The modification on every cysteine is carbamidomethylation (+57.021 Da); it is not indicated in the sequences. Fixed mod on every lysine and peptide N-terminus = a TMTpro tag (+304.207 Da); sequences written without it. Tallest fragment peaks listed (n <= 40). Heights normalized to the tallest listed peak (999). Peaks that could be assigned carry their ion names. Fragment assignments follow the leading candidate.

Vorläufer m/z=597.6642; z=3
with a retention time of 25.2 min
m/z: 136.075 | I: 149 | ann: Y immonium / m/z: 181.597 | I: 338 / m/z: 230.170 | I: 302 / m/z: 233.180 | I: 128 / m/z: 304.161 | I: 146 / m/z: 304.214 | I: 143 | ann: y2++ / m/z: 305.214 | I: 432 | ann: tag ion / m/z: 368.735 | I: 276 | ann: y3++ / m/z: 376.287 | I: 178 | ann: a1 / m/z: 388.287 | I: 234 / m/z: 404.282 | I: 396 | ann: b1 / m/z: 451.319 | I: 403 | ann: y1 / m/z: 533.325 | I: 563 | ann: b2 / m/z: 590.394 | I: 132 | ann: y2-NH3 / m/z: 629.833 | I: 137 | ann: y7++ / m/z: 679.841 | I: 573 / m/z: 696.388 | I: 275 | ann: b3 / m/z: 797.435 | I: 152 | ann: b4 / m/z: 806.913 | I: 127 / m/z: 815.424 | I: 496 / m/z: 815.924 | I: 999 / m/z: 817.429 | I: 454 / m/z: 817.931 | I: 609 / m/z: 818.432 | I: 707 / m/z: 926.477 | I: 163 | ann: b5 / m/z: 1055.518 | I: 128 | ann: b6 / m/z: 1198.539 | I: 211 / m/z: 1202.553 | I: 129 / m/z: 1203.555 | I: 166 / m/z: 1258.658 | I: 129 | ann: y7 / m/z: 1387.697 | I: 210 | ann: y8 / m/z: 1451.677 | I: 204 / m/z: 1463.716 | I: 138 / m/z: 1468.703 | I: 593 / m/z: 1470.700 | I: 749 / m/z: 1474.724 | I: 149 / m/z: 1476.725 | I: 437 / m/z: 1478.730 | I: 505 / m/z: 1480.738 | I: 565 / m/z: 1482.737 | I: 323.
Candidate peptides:
1. VEYTEEERK [secure, 99%]
Calculated monoisotopic mass: 1789.9707 Da
Precursor error: +0.0 ppm
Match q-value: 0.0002
Protein: Phenylalanine-4-hydroxylase (Pah, P16331)
Position in protein: 177-185
Protein's organism: Mus musculus
Residues the ladder does not order: none

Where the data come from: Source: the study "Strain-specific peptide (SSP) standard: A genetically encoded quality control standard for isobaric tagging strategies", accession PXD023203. Derived from Mus musculus. Conditions of this sample: material: liver; mixed channels: liver from 8 mouse strains (129S1/SvImJ, A/J, C57BL/6J, CAST/EiJ, NOD/ShiLtJ, NZO/HlLtJ, PWK/PhJ, WSB/EiJ). For digestion, trypsin was used. These are HCD spectra acquired on Orbitrap Eclipse.